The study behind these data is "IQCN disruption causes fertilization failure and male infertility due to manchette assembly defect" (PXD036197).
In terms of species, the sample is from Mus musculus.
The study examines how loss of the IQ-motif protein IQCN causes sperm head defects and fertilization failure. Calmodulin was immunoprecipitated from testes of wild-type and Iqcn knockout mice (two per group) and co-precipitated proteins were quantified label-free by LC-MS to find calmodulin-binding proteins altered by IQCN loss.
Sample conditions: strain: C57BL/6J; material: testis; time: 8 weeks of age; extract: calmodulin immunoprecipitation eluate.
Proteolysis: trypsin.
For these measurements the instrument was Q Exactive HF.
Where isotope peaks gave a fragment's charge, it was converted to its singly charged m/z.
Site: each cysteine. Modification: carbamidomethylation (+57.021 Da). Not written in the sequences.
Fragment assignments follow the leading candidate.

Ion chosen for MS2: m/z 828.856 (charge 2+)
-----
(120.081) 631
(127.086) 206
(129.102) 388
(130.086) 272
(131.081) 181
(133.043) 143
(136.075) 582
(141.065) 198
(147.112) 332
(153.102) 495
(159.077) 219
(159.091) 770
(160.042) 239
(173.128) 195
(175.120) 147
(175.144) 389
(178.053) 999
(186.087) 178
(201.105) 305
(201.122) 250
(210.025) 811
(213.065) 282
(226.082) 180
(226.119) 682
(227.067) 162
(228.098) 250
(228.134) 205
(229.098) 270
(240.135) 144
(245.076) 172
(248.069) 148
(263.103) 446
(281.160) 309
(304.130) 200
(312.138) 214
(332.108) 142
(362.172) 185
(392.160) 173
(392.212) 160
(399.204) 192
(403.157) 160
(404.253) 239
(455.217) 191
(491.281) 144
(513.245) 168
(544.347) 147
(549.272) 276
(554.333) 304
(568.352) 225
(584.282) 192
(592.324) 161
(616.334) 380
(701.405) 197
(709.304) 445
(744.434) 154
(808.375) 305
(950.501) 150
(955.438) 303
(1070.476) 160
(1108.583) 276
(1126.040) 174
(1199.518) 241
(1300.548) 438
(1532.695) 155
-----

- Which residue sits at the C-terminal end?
  Lysine, K.

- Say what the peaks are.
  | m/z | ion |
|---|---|
| 226.119 | b3 |
| 120.081 | imm(F) |
| 709.304 | y5 |
| 1300.548 | y10 |
| 129.102 | y1-H2O |
| 147.112 | y1 |
| 808.375 | y6 |
| 955.438 | y7 |
| 549.272 | y4 |
| 130.086 | y1-NH3 |
| 1199.518 | y9 |
| 362.172 | int DFV |
| 1070.476 | y8 |
| 133.043 | imm(C(cam)) |

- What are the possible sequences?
  AGPMTEDFVCCLEK
Assignment confidence: 99%